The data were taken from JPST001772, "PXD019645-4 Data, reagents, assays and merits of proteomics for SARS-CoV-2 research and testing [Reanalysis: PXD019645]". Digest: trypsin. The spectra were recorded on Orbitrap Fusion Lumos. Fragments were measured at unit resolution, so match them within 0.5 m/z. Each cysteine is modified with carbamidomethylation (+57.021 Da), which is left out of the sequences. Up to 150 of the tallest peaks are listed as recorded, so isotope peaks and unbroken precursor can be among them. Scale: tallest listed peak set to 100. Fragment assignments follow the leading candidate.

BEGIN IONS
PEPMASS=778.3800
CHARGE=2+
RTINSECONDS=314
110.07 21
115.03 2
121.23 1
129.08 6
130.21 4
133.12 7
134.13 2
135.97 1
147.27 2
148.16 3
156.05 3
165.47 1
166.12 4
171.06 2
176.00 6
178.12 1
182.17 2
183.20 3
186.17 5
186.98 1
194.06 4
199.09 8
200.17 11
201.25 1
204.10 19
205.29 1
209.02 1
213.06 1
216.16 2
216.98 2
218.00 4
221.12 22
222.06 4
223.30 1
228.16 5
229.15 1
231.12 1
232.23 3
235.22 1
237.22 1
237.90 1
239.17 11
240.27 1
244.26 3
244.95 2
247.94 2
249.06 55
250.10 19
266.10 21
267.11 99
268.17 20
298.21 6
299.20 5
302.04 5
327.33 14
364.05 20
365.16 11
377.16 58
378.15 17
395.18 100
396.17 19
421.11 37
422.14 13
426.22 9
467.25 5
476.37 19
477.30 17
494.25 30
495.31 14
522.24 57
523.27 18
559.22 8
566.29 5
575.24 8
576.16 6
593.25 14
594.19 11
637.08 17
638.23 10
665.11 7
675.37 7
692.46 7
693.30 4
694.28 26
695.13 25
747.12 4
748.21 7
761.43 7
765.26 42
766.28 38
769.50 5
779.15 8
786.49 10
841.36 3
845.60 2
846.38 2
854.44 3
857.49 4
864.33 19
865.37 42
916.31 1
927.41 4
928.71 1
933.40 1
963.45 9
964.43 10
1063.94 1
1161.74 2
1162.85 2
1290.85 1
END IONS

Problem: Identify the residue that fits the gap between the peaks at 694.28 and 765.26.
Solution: A residue mass of 71.04, that of alanine (A), matches the observed gap of 70.98.

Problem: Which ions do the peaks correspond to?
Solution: 395.18 [b3] | 267.11 [b2] | 377.16 [b3-H2O] | 522.24 [y5] | 249.06 [b2-H2O] | 765.26 [y8] | 421.11 [y4] | 494.25 [b4] | 694.28 [y7] | 110.07 [imm(H)] | 364.05 [y3] | 204.10 [y2] | 396.17 [b3 M+1] | 864.33 [y9] | 523.27 [y5 M+1] | 593.25 [b5] | 422.14 [y4 M+1] | 239.17 [a2] | 963.45 [y10] | 575.24 [b5-H2O] | 748.21 [y8-NH3] | 692.46 [b6] | 675.37 [b6-NH3] | 129.08 [y1-H2O] | 769.50 [p-H2O++] | 186.17 [y2-H2O]

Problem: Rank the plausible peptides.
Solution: {"EHQVVVVAGDTGCGK": "near certain"}

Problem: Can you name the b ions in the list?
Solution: b2, b3, b4, b5 and b6.

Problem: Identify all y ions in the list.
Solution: y2, y3, y4, y5, y7, y8, y9 and y10.